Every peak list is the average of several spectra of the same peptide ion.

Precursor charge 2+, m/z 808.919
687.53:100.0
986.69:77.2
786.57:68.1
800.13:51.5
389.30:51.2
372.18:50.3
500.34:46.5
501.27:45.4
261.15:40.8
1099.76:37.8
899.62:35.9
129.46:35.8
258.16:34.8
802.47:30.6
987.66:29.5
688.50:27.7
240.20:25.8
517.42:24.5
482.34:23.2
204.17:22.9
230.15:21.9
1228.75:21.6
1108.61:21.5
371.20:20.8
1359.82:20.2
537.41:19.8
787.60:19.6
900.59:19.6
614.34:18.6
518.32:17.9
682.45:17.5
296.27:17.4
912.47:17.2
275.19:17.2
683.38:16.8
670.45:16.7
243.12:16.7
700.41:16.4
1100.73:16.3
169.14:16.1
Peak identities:
m/z 204.17: y2+ +GK
m/z 275.19: y3+ +A
m/z 517.42: y5+ +QN
m/z 687.53: y7+ +GL
m/z 786.57: y8+ +V
m/z 899.62: y9+ +L
m/z 986.69: y10+ +S
m/z 1099.76: y11+ +L
m/z 1359.82: y13+ +ME
m/z 258.16: b2+ +QE
m/z 518.32: b4+ +ME
m/z 670.45: y7-NH3+
m/z 240.20: b2-H2O+
m/z 371.20: b3-H2O+
m/z 372.18: b3-NH3+
m/z 614.34: b5-NH3+
m/z 700.41: b6-H2O+
m/z 912.47: b8-H2O+
m/z 230.15: a2+
m/z 389.30: y4+ or b3+
m/z 500.34: b4-H2O+ or y5-NH3+
m/z 1228.75: y12+ or b11+
m/z 800.13: prec-H2O++
m/z 688.50: y7+ isotope
m/z 787.60: y8+ isotope
m/z 900.59: y9+ isotope
Assignment: QEMELSLVGLQNAGK
Confidence: 0.99
Modifications: none | Calculated monoisotopic mass: 1615.8240 Da | Intensity explained: 72% | Bond coverage: 9 of 14 | Order not shown by the fragments: Q1-E2, M3-E4, G9-L10, Q11-N12, G14-K15

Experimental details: Sample species: Zea mays. Acquired with HCD fragmentation. Expect fragment mass errors of up to 0.5 m/z.